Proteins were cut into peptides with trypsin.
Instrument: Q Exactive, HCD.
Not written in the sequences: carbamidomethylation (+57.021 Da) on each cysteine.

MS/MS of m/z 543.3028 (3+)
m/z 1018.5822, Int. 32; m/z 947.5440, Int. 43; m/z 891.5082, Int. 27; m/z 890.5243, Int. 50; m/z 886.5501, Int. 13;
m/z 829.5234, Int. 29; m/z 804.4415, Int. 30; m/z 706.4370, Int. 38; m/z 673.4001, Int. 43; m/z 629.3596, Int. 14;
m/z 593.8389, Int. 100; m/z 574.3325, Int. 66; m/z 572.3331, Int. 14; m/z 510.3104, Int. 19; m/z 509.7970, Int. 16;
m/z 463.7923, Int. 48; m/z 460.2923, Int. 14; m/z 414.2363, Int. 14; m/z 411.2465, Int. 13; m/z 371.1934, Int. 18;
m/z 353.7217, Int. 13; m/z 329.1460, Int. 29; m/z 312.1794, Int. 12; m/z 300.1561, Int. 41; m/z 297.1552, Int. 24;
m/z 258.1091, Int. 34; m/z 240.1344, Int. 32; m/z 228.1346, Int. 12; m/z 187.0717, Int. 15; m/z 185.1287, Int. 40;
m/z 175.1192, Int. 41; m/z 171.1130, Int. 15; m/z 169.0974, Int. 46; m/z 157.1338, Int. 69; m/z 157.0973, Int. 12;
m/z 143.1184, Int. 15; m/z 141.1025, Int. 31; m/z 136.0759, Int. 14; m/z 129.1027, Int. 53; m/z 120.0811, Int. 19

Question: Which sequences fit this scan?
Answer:
1. ALDAAPAAGPSPVVVHR	99%

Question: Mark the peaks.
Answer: 141.1025 is internal-AP-CO, 157.1338 is a2, 169.0974 is internal-AP, 175.1192 is y1, 185.1287 is b2, 187.0717 is internal-DA, 240.1344 is internal-AAP, 258.1091 is internal-DAA, 297.1552 is internal-PAAG, 300.1561 is b3, 312.1794 is y2, 353.7217 is y6++, 371.1934 is b4, 411.2465 is y3, 509.7970 is y10++, 510.3104 is y4, 593.8389 is y12++, 629.3596 is y13++, 706.4370 is y6, 890.5243 is y8, 947.5440 is y9, 1018.5822 is y10
Probably co-isolated: GVKEPQTSMVNSVVR [z=3] - 157.0973 is b2, 414.2363 is b4, 460.2923 is y4, 574.3325 is y5, 673.4001 is y6, 804.4415 is y7